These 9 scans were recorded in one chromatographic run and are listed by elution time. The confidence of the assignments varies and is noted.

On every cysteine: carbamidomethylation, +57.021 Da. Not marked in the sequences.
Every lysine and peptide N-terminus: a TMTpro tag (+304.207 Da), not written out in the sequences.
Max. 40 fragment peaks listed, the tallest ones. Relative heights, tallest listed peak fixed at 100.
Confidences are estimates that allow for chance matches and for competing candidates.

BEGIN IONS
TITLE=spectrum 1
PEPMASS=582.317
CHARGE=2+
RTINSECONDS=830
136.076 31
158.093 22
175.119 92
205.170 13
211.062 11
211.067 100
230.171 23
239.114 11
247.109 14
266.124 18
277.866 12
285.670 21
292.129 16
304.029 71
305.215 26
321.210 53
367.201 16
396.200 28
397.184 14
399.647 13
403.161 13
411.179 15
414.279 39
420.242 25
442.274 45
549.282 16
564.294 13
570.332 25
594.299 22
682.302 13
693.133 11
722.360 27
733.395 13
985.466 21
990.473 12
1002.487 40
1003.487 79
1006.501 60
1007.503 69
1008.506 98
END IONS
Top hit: no confident match

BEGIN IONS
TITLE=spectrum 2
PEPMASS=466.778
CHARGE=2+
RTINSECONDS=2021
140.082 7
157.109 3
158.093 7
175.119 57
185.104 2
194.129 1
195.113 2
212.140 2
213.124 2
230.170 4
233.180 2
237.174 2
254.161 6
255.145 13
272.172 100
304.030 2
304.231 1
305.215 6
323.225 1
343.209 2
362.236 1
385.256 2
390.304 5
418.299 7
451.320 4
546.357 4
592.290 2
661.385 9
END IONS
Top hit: unknown

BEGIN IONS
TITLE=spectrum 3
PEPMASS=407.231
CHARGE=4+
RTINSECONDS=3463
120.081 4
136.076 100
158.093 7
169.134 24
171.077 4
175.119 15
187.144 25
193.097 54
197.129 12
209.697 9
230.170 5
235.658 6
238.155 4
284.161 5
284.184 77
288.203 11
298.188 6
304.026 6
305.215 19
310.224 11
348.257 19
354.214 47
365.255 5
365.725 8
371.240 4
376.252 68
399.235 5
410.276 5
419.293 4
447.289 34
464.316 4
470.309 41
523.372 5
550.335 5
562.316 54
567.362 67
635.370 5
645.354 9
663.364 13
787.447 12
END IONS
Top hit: unassigned

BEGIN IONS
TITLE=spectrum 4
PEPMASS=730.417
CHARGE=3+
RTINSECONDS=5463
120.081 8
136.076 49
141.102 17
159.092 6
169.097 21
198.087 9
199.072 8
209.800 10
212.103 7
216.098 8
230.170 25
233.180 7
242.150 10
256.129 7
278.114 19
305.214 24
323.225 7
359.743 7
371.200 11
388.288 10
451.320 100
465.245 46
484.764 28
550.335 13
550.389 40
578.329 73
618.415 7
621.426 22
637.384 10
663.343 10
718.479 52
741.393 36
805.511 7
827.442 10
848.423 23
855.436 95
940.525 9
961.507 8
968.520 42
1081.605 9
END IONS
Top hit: unidentified

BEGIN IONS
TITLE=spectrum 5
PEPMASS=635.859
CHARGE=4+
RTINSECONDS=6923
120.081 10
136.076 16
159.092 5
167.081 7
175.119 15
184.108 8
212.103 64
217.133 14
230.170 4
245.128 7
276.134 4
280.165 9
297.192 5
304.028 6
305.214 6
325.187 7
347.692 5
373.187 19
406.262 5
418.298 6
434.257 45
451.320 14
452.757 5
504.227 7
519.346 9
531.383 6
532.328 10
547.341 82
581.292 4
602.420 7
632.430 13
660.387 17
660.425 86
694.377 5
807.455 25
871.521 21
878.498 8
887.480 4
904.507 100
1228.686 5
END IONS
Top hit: EM[+15.9949]LIAQNSSLEFKLHR (good, 85%)
Formula: C100[13C]14H188N26[15N]4O32S
Theoretical neutral mass: 2539.4078 Da
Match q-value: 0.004
Fragment matches:
ion	m/z
b1+	434.257
b4+	807.455
y1+	175.119
imm(F)	120.081
b5+	878.498
whole tag	305.214
b3+	694.377
a1+	406.262
b2+	581.292

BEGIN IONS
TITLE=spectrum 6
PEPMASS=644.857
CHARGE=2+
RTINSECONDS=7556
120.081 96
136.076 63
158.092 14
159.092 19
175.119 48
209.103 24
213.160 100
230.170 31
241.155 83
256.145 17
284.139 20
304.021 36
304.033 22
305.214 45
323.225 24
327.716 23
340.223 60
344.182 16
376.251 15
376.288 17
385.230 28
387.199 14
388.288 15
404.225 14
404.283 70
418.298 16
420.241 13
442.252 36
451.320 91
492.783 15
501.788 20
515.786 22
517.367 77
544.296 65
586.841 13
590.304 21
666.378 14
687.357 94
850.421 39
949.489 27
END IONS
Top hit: not identified

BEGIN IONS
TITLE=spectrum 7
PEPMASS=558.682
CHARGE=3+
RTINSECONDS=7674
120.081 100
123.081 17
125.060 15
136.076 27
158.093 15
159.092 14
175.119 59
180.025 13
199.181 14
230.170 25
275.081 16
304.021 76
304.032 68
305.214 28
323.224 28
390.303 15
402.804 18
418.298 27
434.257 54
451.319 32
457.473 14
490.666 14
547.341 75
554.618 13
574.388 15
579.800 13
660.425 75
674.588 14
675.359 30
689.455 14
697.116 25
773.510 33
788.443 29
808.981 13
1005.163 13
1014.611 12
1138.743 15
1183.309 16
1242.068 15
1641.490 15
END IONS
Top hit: ELILILCNLIR (good, 95%)
Formula: C70[13C]7H137N17[15N]2O19S
Theoretical neutral mass: 1673.0234 Da
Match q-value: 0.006
Fragment matches:
ion	m/z
b2+	547.341
b3+	660.425
y1+	175.119
b1+	434.257
b4+	773.510
y5+	675.359
y6+	788.443
whole tag	305.214
y1-NH3+	158.093
y8+	1014.611

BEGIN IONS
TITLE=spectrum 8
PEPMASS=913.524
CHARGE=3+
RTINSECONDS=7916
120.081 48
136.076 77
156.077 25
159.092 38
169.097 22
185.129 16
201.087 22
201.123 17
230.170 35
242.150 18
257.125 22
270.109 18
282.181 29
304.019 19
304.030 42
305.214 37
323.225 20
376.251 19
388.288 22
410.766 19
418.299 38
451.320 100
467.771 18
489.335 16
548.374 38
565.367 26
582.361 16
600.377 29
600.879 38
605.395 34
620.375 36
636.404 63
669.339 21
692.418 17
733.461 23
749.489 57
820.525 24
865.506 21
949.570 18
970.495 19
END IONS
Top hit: none found

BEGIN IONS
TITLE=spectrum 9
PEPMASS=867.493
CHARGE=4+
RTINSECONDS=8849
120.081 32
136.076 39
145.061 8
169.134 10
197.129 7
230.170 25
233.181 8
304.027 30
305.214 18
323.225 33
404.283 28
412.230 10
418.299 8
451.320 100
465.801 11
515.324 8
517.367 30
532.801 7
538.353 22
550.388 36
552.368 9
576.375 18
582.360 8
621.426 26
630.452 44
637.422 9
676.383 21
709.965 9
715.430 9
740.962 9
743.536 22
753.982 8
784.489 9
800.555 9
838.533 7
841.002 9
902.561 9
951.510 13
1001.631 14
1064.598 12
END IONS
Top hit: unknown

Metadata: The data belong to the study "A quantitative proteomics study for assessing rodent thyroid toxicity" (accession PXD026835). Sample species: Rattus norvegicus. Conditions of this sample: strain: Wistar (RjHan:WI), male; material: liver; fraction: 1. Cleavage enzyme: trypsin. Spectra were acquired by HCD fragmentation; the instrument was Q Exactive HF.